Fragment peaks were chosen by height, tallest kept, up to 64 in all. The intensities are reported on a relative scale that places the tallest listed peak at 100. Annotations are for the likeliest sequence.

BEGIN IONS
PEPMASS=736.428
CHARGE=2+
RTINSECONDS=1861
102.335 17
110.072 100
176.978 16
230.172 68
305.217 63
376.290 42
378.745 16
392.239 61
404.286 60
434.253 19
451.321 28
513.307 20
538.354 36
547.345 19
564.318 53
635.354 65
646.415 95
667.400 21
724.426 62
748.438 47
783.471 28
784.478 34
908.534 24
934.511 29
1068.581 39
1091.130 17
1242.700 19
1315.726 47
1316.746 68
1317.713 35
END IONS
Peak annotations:
mz,ion
635.354,b3
305.217,tag ion
724.426,y4
404.286,b1
564.318,b2
748.438,b4
376.290,a1
1068.581,y7
538.354,y2
934.511,b6
451.321,y1
908.534,y6
667.400,y3
Proposed sequence: [+304.2071]-VC[+57.0215]ALGESK[+304.2071] (confidence 0.99)
Modified residues: a TMTpro tag on the N-terminus, carbamidomethylation on C2 and a TMTpro tag on K8; Formula: C51[13C]14H112N12[15N]4O19S; Calculated mass: 1470.8361 Da; Bonds covered: 7 of 7; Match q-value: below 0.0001; Protein: WD repeat-containing protein 1 (Wdr1, O88342); Order not shown by the fragments: none

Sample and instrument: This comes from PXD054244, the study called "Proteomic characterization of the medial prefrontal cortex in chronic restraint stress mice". The material is from Mus musculus. The enzyme used for digestion was trypsin. The measurements were made on Orbitrap Fusion Lumos.